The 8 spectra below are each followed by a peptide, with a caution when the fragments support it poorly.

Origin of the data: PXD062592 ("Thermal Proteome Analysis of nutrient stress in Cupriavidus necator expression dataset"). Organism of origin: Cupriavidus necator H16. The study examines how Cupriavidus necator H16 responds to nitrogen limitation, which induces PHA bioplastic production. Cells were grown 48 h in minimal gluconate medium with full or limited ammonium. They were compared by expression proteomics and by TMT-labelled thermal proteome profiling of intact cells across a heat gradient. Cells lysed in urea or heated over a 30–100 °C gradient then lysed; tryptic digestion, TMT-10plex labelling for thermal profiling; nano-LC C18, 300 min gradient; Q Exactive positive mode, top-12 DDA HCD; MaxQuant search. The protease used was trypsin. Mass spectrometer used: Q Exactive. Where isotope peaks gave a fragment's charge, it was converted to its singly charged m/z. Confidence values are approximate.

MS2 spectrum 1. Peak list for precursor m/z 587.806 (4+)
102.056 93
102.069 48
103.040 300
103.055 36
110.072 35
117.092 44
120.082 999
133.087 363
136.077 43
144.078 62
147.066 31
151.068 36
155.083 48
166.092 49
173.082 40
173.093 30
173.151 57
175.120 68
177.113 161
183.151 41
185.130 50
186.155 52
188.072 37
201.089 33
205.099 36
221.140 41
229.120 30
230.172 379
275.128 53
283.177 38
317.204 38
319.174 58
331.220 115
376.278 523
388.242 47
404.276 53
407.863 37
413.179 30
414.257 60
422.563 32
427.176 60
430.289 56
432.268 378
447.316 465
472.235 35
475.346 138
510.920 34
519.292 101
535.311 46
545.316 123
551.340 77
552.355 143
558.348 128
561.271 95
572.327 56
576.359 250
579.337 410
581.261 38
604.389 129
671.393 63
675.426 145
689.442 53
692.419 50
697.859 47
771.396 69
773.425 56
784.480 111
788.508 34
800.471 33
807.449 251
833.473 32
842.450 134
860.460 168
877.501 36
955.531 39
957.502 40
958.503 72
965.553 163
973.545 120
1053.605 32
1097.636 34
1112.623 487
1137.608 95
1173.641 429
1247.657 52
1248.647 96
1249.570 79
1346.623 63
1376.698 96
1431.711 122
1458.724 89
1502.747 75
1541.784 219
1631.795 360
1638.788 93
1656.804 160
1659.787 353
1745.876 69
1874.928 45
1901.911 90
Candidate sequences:
* (+229.16)-TTFLDFEQPIAELEAK(+229.16) with a calcium ion in place of two protons (+37.947 Da) (unlocalised) (90%)
Assigned peaks:
y_1 376.278
y_2 447.316
y_3 576.359
y_4 689.442
y_10++ 697.859
y_11 1541.784
y_11++ 771.396
y_12 1656.804
b_1 331.220
b_2 432.268
b_3 579.337
b_4 692.419
b_5 807.449
b_8 1249.570
b_9 1346.623
b_12 1659.787
b_14 1901.911
y_2-NH3 430.289
y_3-H2O 558.348
y_5-H2O 800.471
y_10-H2O 1376.698
y_12-H2O 1638.788
b_2-H2O 414.257
a_2 404.276
a_3 551.340
a_12 1631.795
internal-AE-CO 173.093
internal-IA 185.130
internal-AE 201.089
internal-LD 229.120
Imm-E 102.056
Imm-F 120.082
cleaved tag 230.172

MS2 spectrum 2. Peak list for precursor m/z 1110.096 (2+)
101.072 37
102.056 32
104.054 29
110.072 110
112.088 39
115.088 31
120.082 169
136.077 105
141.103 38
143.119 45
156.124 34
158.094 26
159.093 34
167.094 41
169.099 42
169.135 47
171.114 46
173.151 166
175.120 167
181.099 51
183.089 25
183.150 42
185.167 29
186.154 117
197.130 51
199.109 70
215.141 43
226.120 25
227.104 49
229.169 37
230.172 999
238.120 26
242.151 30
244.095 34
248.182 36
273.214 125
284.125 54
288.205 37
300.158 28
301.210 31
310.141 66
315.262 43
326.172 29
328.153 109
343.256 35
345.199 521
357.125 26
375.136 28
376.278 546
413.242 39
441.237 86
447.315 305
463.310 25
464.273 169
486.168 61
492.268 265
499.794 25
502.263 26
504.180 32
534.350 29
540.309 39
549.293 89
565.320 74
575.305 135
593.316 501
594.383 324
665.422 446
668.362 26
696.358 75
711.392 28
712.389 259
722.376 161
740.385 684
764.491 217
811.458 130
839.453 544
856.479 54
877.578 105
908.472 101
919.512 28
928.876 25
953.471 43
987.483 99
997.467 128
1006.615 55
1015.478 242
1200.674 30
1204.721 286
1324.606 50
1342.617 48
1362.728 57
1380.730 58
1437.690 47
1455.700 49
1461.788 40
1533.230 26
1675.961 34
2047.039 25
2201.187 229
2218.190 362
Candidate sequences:
* (+229.16)-DFTFVC(+57.02)P(+15.99)TEIVAFAK(+229.16) (70%)
Assigned peaks:
y_1 376.278
y_2 447.315
y_3 594.383
y_4 665.422
y_5 764.491
y_6 877.578
y_7 1006.615
b_1 345.199
b_2 492.268
b_3 593.316
b_4 740.385
b_5 839.453
b_9 1342.617
b_10 1455.700
y_10-H2O 1362.728
b_3-H2O 575.305
b_4-H2O 722.376
b_9-H2O 1324.606
b_10-H2O 1437.690
a_2 464.273
a_3 565.320
a_4 712.389
a_5 811.458
internal-VA-CO 143.119
internal-VA 171.114
internal-C(+57.02)P(+15.99)T-H2O 357.125
internal-C(+57.02)P(+15.99)T 375.136
internal-EIVA 413.242
internal-C(+57.02)P(+15.99)TE 504.180
Imm-E 102.056
Imm-F 120.082
cleaved tag 230.172

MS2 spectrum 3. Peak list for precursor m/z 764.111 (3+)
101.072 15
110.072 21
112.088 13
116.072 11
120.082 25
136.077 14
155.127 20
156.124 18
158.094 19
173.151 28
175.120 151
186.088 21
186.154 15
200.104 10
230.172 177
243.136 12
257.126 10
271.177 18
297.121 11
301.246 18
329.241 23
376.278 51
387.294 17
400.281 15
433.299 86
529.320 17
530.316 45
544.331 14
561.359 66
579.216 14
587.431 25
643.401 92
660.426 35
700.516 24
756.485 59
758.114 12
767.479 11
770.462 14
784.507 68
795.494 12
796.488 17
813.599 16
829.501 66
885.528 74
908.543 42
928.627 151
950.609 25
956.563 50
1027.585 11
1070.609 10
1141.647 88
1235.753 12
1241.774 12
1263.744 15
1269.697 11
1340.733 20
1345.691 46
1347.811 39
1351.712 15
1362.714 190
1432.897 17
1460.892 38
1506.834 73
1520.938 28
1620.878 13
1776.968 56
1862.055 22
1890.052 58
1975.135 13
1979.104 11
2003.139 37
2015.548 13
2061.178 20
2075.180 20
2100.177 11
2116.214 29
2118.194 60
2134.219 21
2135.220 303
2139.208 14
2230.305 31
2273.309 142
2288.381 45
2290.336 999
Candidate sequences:
* (+229.16)-K(+229.16)LLDQGQAGDNVGLLLR and a sodium ion in place of a proton (+21.982 Da), position not fixed by the fragments (90%)
Assigned peaks:
y_1 175.120
y_7 784.507
y_9 956.563
y_10 1027.585
y_13 1340.733
b_1 587.431
b_2 700.516
b_3 813.599
b_4 950.609
b_7 1263.744
b_10 1506.834
b_11 1620.878
b_13 1776.968
b_14 1890.052
b_15 2003.139
b_16 2116.214
y_1-NH3 158.094
y_2-NH3 271.177
y_7-NH3 767.479
a_7 1235.753
a_14 1862.055
a_15 1975.135
precursor-H2O+++ 758.114
precursor 2290.336
Imm-Q 101.072
Imm-R-NH3 112.088
cleaved tag 230.172

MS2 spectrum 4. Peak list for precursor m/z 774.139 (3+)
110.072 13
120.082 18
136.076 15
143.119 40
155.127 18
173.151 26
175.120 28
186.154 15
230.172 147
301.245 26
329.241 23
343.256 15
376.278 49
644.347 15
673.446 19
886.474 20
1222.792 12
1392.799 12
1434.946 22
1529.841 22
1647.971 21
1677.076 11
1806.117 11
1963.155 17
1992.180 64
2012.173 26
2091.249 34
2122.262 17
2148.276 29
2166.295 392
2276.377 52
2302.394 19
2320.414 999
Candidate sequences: no peptide assigned

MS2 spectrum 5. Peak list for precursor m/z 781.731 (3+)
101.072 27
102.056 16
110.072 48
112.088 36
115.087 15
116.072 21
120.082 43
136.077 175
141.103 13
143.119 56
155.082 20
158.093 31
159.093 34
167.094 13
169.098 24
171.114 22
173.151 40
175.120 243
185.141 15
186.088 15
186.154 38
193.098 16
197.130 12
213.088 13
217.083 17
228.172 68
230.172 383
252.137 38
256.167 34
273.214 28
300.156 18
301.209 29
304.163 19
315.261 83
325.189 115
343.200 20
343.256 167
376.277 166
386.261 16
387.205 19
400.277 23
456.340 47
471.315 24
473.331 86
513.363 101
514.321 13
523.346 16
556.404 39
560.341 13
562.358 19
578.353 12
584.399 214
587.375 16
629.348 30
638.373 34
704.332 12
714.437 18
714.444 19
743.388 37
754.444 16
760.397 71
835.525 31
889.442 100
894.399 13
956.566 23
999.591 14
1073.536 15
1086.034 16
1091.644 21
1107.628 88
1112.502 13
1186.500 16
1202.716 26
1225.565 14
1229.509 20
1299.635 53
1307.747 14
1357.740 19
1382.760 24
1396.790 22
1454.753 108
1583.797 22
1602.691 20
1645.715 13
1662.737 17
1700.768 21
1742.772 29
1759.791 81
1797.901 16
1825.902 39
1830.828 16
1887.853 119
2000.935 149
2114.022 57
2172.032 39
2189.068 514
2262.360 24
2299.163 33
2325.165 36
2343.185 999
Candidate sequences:
* (+229.16)-LIGAPPGYVGYDEGGQLTER + a sodium ion in place of a proton (+21.982 Da) (site open) (90%)
Assigned peaks:
y_1 175.120
y_2 304.163
y_7 760.397
y_8 889.442
y_15 1662.737
y_16 1759.791
y_17 1830.828
y_18 1887.853
y_19 2000.935
b_1 343.256
b_2 456.340
b_3 513.363
b_4 584.399
b_7 835.525
b_12 1454.753
b_13 1583.797
b_16 1825.902
y_1-NH3 158.093
y_3-H2O 387.205
y_11-NH3 1229.509
y_15-NH3 1645.715
y_16-NH3 1742.772
a_1 315.261
a_4 556.404
a_16 1797.901
precursor 2343.185
internal-PPG 252.137
internal-QLT-H2O 325.189
internal-QLT 343.200
Imm-Q 101.072
Imm-E 102.056
Imm-R-NH3 112.088
Imm-Y 136.077
cleaved tag 230.172

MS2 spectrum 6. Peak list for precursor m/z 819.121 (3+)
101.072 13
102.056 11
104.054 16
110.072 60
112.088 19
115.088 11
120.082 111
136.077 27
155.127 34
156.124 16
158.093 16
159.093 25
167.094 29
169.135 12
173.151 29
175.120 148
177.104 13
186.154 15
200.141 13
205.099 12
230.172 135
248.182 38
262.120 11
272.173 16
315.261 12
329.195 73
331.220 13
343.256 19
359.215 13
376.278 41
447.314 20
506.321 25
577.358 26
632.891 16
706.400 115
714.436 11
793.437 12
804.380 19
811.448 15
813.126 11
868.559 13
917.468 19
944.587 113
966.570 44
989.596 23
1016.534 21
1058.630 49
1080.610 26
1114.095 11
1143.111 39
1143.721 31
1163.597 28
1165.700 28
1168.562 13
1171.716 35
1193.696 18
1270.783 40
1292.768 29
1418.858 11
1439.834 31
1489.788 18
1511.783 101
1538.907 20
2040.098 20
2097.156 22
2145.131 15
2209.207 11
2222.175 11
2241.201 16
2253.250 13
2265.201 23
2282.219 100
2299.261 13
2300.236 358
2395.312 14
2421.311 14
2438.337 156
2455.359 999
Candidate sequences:
* (+229.16)-EK(+229.16)LDNLVFVINC(+57.02)NLQR with a sodium ion in place of a proton (+21.982 Da) (unlocalised) (90%)
Assigned peaks:
y_1 175.120
y_6 804.380
y_7 917.468
y_8 1016.534
y_9 1163.597
y_12 1489.788
y_15 2097.156
b_1 359.215
b_4 966.570
b_5 1080.610
b_6 1193.696
b_7 1292.768
b_8 1439.834
b_9 1538.907
b_13 2040.098
y_1-NH3 158.093
a_1 331.220
a_6 1165.700
precursor-H2O+++ 813.126
precursor 2455.359
Imm-Q 101.072
Imm-E 102.056
Imm-R-NH3 112.088
Imm-F 120.082
cleaved tag 230.172

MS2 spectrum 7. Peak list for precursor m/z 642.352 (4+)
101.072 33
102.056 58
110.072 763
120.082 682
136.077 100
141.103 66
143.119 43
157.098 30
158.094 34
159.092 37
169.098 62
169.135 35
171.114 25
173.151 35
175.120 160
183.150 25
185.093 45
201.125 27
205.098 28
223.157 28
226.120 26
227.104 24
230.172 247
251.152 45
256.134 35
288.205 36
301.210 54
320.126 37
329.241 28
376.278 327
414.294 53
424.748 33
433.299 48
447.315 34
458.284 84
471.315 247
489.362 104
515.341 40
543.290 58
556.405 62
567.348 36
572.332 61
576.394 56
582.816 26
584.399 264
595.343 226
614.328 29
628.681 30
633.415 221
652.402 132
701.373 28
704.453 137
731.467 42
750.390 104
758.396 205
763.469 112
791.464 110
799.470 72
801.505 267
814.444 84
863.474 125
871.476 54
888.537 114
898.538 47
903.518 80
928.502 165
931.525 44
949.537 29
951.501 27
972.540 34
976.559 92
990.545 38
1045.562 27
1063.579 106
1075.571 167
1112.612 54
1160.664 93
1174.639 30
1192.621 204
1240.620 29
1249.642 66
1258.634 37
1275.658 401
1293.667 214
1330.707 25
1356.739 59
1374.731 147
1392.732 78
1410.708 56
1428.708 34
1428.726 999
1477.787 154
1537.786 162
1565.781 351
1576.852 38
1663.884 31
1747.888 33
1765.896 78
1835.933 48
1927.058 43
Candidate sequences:
* (+229.16)-ALGIFGDSVTTDHISPAGSIK(+229.16) plus a sodium ion in place of a proton (+21.982 Da), site not determined (90%)
Assigned peaks:
y_1 376.278
y_2 489.362
y_3 576.394
y_4 633.415
y_5 704.453
y_6 801.505
y_7 888.537
y_12 1477.787
y_13 1576.852
y_14 1663.884
y_16 1835.933
b_1 301.210
b_2 414.294
b_3 471.315
b_4 584.399
b_5 731.467
b_7 903.518
b_8 990.545
b_12 1428.726
b_13 1565.781
b_15 1765.896
b_8-H2O 972.540
b_12-H2O 1410.708
b_15-H2O 1747.888
a_4 556.405
a_13 1537.786
internal-PA-CO 141.103
internal-LG-CO 143.119
internal-SP-CO 157.098
internal-PA 169.098
internal-LG 171.114
internal-SP 185.093
internal-VT 201.125
internal-FG 205.098
internal-HI-CO 223.157
internal-PAG 226.120
internal-HI 251.152
internal-FGD 320.126
Imm-H 110.072
Imm-F 120.082
cleaved tag 230.172

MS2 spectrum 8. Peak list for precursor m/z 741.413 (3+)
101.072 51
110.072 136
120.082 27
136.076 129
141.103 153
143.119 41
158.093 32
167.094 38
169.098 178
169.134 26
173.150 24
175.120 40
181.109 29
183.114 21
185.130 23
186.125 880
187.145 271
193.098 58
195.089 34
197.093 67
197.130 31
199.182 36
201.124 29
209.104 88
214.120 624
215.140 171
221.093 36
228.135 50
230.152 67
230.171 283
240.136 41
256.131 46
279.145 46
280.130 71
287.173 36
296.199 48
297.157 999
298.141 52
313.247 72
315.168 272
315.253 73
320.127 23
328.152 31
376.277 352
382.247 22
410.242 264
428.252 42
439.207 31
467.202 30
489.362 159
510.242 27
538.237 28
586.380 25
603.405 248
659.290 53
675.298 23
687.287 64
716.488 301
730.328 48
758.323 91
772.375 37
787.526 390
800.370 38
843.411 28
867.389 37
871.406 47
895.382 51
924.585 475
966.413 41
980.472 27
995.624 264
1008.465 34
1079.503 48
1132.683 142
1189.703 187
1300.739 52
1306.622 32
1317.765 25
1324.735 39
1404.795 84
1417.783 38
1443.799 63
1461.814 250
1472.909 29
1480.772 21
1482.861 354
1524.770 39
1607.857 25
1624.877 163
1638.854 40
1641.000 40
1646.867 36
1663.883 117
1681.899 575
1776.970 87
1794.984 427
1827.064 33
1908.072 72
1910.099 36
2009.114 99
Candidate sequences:
* NVTIIGYGSQGHAHALNLK(+229.16) (99%)
Mods: a TMT 6/10/11-plex tag on K19
Molecular formula: C96[13C]4H161N28[15N]O28
Backbone bonds with an ion: 17 of 18
Residues the ladder does not order: N1-V2
Assigned peaks:
y_1 376.277
y_2 489.362
y_3 603.405
y_4 716.488
y_5 787.526
y_6 924.585
y_7 995.624
y_8 1132.683
y_9 1189.703
y_10 1317.765
y_11 1404.795
y_12 1461.814
y_13 1624.877
y_14 1681.899
y_15 1794.984
y_16 1908.072
y_17 2009.114
b_2 214.120
b_3 315.168
b_4 428.252
y_3-NH3 586.380
y_10-NH3 1300.739
y_12-H2O 1443.799
y_13-NH3 1607.857
y_14-H2O 1663.883
y_15-H2O 1776.970
b_2-NH3 197.093
b_3-H2O 297.157
b_3-NH3 298.141
b_4-H2O 410.242
a_2 186.125
a_3 287.173
internal-GH-CO 167.094
internal-HA-CO 181.109
internal-VT-H2O 183.114
internal-AL 185.130
internal-TI-CO 187.145
internal-GY-CO 193.098
internal-GH 195.089
internal-TI-H2O 197.130
internal-VT 201.124
internal-HA 209.104
internal-TI 215.140
internal-GY 221.093
internal-LN 228.135
Imm-Q 101.072
Imm-H 110.072
Imm-Y 136.076
cleaved tag 230.171